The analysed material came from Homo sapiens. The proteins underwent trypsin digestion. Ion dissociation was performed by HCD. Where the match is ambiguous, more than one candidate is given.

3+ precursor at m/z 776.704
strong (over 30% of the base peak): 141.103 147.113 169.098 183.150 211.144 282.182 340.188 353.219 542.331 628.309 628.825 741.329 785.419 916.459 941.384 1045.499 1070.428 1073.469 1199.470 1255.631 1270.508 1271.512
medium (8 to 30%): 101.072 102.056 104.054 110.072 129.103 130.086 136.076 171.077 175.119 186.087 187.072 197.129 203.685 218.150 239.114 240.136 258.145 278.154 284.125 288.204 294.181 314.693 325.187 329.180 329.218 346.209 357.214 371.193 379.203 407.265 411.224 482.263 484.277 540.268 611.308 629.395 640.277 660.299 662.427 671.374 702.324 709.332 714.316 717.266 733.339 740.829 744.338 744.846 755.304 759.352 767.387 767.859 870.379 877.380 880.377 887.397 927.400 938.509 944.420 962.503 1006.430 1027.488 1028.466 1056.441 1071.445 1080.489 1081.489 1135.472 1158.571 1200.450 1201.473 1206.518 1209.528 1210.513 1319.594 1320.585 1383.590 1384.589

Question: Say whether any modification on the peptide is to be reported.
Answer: Yes, as follows: carbamidomethylation on C6.

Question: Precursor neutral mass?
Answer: 2327.090 Da, calculated as (m/z − 1.00728) × 3.

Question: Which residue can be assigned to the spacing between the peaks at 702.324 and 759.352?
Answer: For a gap of 57.028, the match is glycine (G), with residue mass 57.021.

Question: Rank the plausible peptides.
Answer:
#1 VSAVNC(cam)AGQGEPIEMNEPVQAK (confident)

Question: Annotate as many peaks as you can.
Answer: 101.072 = imm(Q) | 102.056 = imm(E) | 104.054 = imm(M) | 129.103 = y1-18 | 130.086 = y1-17 | 147.113 = y1 | 169.098 = b2-18 | 218.150 = y2 | 240.136 = b3-18 | 258.145 = b3 | 284.125 = internal GEP | 325.187 = internal PVQ | 329.180 = y3-17 | 329.218 = a4 | 340.188 = internal EPI | 346.209 = y3 | 357.214 = b4 | 542.331 = y5 | 671.374 = y6 | 702.324 = b7 | 714.316 = internal PIEMNE | 741.329 = b8-18 | 759.352 = b8 | 785.419 = y7 | 870.379 = b9-17 | 887.397 = b9 | 916.459 = y8 | 927.400 = b10-17 | 944.420 = b10 | 1027.488 = y9-18 | 1028.466 = y9-17 | 1045.499 = y9 | 1056.441 = b11-17 | 1073.469 = b11 | 1158.571 = y10 | 1255.631 = y11